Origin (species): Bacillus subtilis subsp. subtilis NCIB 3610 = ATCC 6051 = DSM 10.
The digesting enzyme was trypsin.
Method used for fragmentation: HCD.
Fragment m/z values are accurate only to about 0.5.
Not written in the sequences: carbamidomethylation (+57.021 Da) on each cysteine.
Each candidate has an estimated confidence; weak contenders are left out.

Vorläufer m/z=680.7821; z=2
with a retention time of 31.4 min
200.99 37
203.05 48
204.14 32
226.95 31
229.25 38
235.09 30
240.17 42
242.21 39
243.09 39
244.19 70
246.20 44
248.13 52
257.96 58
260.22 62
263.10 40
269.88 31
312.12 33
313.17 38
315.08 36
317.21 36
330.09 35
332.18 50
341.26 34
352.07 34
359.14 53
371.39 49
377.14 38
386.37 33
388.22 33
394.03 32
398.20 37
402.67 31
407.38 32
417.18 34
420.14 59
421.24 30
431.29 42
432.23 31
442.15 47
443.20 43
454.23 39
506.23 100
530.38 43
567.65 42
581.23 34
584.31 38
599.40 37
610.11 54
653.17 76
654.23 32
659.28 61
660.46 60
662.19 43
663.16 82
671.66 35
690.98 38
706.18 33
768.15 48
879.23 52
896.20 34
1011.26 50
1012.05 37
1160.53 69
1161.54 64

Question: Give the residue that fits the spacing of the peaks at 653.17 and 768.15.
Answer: The gap comes to 114.98. The residue that fits is aspartate (D), residue mass 115.03.

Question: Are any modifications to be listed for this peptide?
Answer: No.

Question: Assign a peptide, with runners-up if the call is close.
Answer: DSFDQDFEETK
Estimated confidence: 0.99
Alternative assignments: -

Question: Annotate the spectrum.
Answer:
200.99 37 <none>
203.05 48 <b2>
204.14 32 <none>
226.95 31 <none>
229.25 38 <none>
235.09 30 <none>
240.17 42 <none>
242.21 39 <none>
243.09 39 <none>
244.19 70 <none>
246.20 44 <none>
248.13 52 <y2>
257.96 58 <none>
260.22 62 <none>
263.10 40 <none>
269.88 31 <none>
312.12 33 <none>
313.17 38 <none>
315.08 36 <none>
317.21 36 <none>
330.09 35 <none>
332.18 50 <none>
341.26 34 <none>
352.07 34 <none>
359.14 53 <none>
371.39 49 <none>
377.14 38 <y3>
386.37 33 <none>
388.22 33 <none>
394.03 32 <none>
398.20 37 <none>
402.67 31 <none>
407.38 32 <none>
417.18 34 <none>
420.14 59 <none>
421.24 30 <none>
431.29 42 <none>
432.23 31 <none>
442.15 47 <none>
443.20 43 <none>
454.23 39 <none>
506.23 100 <y4>
530.38 43 <none>
567.65 42 <none>
581.23 34 <none>
584.31 38 <none>
599.40 37 <none>
610.11 54 <none>
653.17 76 <y5>
654.23 32 <y5 13C>
659.28 61 <none>
660.46 60 <none>
662.19 43 <none>
663.16 82 <none>
671.66 35 <precursor-H2O^2>
690.98 38 <none>
706.18 33 <none>
768.15 48 <y6>
879.23 52 <none>
896.20 34 <y7>
1011.26 50 <y8>
1012.05 37 <none>
1160.53 69 <none>
1161.54 64 <none>

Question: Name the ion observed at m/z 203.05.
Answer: m/z 203.05 is b2: the first 2 residues (DS), charge 1+.